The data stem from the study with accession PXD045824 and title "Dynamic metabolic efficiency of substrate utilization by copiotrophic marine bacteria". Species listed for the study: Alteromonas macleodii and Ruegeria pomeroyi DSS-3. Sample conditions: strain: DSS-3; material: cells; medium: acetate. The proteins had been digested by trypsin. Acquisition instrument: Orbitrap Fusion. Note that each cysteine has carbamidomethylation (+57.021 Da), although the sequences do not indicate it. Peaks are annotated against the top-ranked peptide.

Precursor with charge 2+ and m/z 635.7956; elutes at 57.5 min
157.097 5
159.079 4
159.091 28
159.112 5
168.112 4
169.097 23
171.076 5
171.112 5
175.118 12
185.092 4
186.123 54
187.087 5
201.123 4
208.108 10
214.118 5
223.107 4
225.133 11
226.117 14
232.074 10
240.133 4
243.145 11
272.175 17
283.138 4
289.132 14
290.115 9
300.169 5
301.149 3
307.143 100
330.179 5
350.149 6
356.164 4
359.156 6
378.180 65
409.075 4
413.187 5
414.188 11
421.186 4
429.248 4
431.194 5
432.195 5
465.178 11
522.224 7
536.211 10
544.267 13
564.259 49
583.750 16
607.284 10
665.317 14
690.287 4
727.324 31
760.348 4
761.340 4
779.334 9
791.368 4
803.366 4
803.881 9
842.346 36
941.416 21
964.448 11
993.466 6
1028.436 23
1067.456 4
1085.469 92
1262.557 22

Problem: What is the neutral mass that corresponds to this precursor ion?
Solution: Neutral mass = 2 × (m/z − 1.00728) = 1269.577 Da.

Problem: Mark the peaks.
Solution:
y2: 307.14
y3: 378.18
y4: 564.26
y5: 727.32
y6: 842.35
y7: 941.42
y8: 1028.44
y9: 1085.47
y10²⁺: 607.28
b2: 186.12
b3: 243.15
b4: 330.18
b5: 429.25
b6: 544.27
b9: 964.45
y2-H2O: 289.13
y2-NH3: 290.12
y9-H2O: 1067.46
b2-H2O: 168.11
b2-NH3: 169.10
b3-H2O: 225.13
b3-NH3: 226.12
int AC: 232.07
int YW: 350.15
int GSVD: 359.16
int YWA: 421.19
int DYW: 465.18
int DYWA: 536.21
immonium W: 159.09

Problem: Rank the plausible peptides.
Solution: GKGSVDYWACK 99%

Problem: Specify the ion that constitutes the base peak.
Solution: Identity of m/z 307.143: y2 - the last 2 residues (CK), charge 1+.

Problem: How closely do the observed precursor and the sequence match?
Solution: Compared with the calculated m/z (635.7979), the error amounts to -3.6 ppm.